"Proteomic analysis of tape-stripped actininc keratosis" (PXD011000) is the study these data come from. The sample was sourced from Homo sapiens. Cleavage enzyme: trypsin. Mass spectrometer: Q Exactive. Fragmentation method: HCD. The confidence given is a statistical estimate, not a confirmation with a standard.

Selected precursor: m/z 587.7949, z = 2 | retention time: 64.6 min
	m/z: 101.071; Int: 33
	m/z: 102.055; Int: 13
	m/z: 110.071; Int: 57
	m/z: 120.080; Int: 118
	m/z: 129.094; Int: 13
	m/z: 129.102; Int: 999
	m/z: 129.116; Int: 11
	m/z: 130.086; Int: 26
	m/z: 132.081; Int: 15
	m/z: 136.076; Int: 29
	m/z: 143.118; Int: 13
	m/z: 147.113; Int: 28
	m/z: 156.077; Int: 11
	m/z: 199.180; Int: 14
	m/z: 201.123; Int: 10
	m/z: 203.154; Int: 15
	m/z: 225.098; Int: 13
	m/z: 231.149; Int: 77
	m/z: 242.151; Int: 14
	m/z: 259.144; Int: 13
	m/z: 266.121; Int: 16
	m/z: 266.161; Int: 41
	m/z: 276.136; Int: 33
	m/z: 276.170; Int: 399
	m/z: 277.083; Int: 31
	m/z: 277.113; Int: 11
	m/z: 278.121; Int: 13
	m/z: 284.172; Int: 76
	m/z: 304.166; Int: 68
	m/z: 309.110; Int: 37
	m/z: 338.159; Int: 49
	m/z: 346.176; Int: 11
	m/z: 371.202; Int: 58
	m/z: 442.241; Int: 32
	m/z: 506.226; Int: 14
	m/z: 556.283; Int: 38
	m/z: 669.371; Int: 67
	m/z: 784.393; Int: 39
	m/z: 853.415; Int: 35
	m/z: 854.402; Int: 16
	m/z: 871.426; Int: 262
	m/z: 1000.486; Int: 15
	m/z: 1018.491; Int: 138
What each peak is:
| m/z | ion |
|---|---|
| 110.071 | immonium H |
| 120.080 | immonium F |
| 129.102 | a1 |
| 130.086 | y1-NH3 |
| 147.113 | y1 |
| 225.098 | int. SH |
| 266.161 | y2-H2O |
| 276.170 | a2 |
| 284.172 | y2 |
| 304.166 | b2 |
| 371.202 | y3 |
| 442.241 | y4 |
| 506.226 | b4 |
| 556.283 | y5 |
| 669.371 | y6 |
| 784.393 | y7 |
| 853.415 | y8-H2O |
| 854.402 | y8-NH3 |
| 871.426 | y8 |
| 1000.486 | y9-H2O |
| 1018.491 | y9 |
Candidate: [+57.0215]-VFSDINASHK
Est. probability: 80%
Measured neutral mass: 1173.575 Da